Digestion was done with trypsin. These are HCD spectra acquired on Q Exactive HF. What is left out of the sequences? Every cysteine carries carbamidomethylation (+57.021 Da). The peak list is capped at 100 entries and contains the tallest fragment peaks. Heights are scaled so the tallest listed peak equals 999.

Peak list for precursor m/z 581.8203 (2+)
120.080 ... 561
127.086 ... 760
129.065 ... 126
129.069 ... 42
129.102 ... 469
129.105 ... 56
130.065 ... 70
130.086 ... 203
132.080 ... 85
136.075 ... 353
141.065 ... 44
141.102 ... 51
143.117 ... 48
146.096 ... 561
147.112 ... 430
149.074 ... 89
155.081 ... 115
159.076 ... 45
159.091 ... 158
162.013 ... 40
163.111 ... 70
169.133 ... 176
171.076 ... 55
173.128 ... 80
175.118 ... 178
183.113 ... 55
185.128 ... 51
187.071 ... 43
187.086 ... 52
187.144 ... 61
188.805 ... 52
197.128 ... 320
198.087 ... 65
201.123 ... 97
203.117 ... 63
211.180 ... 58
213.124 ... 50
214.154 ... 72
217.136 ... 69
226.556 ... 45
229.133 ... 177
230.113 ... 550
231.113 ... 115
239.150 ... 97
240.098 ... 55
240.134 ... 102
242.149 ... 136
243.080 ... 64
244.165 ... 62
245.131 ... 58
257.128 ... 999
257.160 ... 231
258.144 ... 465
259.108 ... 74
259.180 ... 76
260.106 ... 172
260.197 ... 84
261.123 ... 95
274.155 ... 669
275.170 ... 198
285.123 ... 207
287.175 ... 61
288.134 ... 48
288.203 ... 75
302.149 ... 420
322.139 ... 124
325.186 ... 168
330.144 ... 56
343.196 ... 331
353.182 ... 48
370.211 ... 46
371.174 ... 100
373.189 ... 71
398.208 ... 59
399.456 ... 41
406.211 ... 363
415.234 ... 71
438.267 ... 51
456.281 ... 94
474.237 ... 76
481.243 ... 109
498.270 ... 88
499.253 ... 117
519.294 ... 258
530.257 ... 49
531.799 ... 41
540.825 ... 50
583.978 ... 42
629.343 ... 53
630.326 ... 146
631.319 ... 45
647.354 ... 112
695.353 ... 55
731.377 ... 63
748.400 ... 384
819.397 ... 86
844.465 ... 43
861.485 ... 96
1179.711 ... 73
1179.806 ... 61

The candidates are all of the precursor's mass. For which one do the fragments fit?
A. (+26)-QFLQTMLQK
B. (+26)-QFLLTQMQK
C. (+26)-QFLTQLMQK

C
The matched b and y ions number 8 for A, 8 for B and 10 for C.

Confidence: 0.85
Peak identities:
- 120.080: F immonium
- 127.086: a1
- 129.102: y1-H2O
- 130.086: y1-NH3
- 147.112: y1
- 155.081: b1
- 257.160: y2-H2O
- 258.144: y2-NH3
- 274.155: a2
- 275.170: y2
- 285.123: b2-NH3
- 302.149: b2
- 325.186: int. LTQ-H2O
- 343.196: int. LTQ
- 373.189: int. QLM
- 398.208: b3-NH3
- 406.211: y3
- 415.234: b3
- 456.281: int. LTQL
- 474.237: int. TQLM
- 498.270: b4-H2O
- 499.253: b4-NH3
- 519.294: y4
- 630.326: y5-NH3
- 647.354: y5
- 731.377: y6-NH3
- 748.400: y6
- 844.465: y7-NH3
- 861.485: y7